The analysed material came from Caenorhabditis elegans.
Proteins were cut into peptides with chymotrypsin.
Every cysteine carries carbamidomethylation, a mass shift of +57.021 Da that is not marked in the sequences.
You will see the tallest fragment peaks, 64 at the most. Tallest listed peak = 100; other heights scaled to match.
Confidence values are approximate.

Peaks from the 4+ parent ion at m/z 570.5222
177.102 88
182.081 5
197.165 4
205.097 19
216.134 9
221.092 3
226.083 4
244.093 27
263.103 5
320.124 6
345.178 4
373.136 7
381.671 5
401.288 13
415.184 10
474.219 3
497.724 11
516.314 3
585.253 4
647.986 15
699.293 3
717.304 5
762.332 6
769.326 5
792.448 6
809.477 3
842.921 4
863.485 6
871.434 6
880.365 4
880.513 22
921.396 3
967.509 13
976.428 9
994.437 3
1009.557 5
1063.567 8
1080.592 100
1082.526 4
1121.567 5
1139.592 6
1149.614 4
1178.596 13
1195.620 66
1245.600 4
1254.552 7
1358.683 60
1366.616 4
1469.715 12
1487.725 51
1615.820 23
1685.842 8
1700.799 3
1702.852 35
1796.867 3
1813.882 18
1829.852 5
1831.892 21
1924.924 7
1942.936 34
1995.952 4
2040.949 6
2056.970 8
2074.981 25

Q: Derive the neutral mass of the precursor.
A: Mass (neutral) 2278.060 Da, computed as (m/z − 1.00728) × 4.

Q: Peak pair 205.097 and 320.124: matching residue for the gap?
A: The peaks are 115.027 apart, matching aspartate (D) with residue mass 115.027.

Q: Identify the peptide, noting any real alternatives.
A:
  GFDQESKEYN[+0.9840]AEAHRDRIL (99%)

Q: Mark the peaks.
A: 177.102 a2, 205.097 b2, 216.134 internal SK, 244.093 internal DQ, 263.103 internal FD, 320.124 b3, 345.178 internal ESK, 373.136 internal DQE, 401.288 y3, 474.219 internal ESKE, 516.314 y4, 792.448 y6-NH3, 809.477 y6, 842.921 y14-H2O++, 863.485 y7-NH3, 880.513 y7, 921.396 b8, 1009.557 y8, 1063.567 y9-NH3, 1080.592 y9, 1178.596 y10-NH3, 1195.620 y10, 1358.683 y11, 1469.715 y12-H2O, 1487.725 y12, 1615.820 y13, 1702.852 y14, 1813.882 y15-H2O, 1831.892 y15, 1942.936 y16-NH3, 2056.970 y17-H2O, 2074.981 y17